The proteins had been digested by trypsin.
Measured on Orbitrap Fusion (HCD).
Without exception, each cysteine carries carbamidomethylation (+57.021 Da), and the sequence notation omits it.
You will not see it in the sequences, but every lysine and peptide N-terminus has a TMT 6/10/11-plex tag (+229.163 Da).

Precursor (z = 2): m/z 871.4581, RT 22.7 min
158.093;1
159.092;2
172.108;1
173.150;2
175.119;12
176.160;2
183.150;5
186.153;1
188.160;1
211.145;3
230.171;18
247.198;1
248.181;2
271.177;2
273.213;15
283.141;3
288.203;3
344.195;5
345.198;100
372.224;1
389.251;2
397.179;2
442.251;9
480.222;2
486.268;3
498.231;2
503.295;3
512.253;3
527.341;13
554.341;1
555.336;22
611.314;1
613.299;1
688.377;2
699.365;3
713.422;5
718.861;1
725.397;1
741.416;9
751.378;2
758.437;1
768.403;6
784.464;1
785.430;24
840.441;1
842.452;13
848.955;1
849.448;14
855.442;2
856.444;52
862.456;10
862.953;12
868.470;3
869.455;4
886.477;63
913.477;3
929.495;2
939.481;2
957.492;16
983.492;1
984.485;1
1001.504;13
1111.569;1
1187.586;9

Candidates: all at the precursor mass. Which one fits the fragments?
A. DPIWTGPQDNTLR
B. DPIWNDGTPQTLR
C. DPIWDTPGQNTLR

Select C (DPIWDTPGQNTLR). Per candidate, the matched b and y ions number 12 for A, 11 for B and 17 for C.

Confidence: very strong, 99%
Peaks accounted for: 345.198 [b1] | 886.477 [y8] | 856.444 [b5] | 785.430 [y7] | 555.336 [b3] | 230.171 [whole tag] | 957.492 [b6] | 527.341 [a3] | 1001.504 [y9] | 175.119 [y1] | 862.953 [parent-NH3(2+)] | 862.456 [parent-H2O(2+)] | 1187.586 [y10] | 741.416 [b4] | 442.251 [b2] | 768.403 [y7-NH3] | 713.422 [a4] | 183.150 [int. PI-CO] | 869.455 [y8-NH3] | 486.268 [y4-NH3] | 512.253 [int. PIWD] | 868.470 [y8-H2O] | 283.141 [int. PGQ] | 288.203 [y2] | 211.145 [int. PI] | 699.365 [y12(2+)] | 503.295 [y4] | 688.377 [y6] | 389.251 [y3] | 939.481 [b6-H2O] | 271.177 [y2-NH3] | 929.495 [a6] | 159.092 [imm. W] | 498.231 [int. PGQNT] | 613.299 [int. PIWDT] | 984.485 [y9-NH3] | 1111.569 [b8] | 158.093 [y1-NH3] | 611.314 [int. PGQNTL] | 372.224 [y3-NH3] | 983.492 [y9-H2O]